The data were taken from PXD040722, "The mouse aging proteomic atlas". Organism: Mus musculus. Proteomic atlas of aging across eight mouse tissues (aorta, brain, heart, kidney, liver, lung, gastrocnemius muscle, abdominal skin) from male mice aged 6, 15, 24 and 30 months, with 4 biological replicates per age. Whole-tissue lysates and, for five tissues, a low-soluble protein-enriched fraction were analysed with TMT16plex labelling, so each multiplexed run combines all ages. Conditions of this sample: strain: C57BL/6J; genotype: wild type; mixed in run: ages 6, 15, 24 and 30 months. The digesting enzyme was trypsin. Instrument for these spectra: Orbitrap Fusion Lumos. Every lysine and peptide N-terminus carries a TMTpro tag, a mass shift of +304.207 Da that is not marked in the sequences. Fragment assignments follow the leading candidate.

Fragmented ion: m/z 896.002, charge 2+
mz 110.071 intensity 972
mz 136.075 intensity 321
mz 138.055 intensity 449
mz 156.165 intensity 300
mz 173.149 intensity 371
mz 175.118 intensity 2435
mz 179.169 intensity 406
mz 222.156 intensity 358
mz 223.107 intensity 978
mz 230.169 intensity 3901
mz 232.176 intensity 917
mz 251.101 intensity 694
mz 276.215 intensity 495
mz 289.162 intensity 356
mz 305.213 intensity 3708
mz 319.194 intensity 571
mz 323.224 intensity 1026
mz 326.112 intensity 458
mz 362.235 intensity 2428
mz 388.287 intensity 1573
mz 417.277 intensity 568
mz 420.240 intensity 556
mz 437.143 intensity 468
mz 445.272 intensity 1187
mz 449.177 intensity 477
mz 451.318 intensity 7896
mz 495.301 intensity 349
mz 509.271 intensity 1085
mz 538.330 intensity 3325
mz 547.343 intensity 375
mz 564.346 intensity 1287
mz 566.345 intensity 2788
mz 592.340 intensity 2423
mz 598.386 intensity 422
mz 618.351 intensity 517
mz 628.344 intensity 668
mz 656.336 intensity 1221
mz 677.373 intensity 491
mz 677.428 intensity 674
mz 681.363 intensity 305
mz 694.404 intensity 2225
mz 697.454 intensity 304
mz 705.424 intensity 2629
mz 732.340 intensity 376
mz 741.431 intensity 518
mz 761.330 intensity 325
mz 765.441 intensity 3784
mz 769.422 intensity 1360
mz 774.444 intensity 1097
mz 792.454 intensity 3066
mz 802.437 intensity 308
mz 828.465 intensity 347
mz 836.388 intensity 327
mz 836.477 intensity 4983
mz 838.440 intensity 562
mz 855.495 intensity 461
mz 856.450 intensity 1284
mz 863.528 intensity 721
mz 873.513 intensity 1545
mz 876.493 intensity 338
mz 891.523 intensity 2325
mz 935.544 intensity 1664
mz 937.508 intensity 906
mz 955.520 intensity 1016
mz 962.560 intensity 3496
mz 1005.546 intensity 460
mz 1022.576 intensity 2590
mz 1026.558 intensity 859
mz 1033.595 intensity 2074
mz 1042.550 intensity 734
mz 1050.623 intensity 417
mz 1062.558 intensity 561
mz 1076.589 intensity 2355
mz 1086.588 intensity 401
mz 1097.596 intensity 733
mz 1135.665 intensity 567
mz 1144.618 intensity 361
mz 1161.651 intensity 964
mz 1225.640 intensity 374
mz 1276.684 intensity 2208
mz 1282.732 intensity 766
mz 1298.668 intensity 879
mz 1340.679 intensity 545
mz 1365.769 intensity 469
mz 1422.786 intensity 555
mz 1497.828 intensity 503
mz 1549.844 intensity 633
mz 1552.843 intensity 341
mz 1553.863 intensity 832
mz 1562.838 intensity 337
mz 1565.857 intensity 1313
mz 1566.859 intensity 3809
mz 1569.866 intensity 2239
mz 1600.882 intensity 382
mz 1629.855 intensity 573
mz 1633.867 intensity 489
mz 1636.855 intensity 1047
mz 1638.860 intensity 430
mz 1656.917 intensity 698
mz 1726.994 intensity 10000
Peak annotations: y(1) +K = 451.318, y(2) +D = 566.345, y(3) +Q = 694.404, y(4) +A = 765.441, y(5) +A = 836.477, y(6) +V = 935.544, y(7) +S = 1022.576, y(8) +L = 1135.665, y(9) +F = 1282.732, b(1) +G = 362.235, b(2) +M(ox) = 509.271, b(3) +F = 656.336, b(4) +L = 769.422, b(5) +S = 856.450, b(6) +V = 955.520, b(7) +A = 1026.558, b(8) +A = 1097.596, b(10) +QD = 1340.679, y(3)-17 = 677.373, y(7)-17 = 1005.546, y(10)-64 = 1365.769, b(2)-64 = 445.272, b(3)-64 = 592.340, b(4)-64 = 705.424, b(5)-64 = 792.454, b(5)-18 = 838.440, b(6)-64 = 891.523, b(6)-18 = 937.508, b(7)-64 = 962.560, b(8)-64 = 1033.595, b(9)-64 = 1161.651, b(10)-64 = 1276.684, a(3) = 628.344, a(4) = 741.431, tag ion = 305.213
Candidate: GM(ox)FLSVAAQDK
Reliability: secure
Monoisotopic mass: 1789.9894 Da | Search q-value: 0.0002 | Protein: Sushi domain-containing protein 2 (Susd2, Q9DBX3) | Residues: 545-555 | Taxon: Mus musculus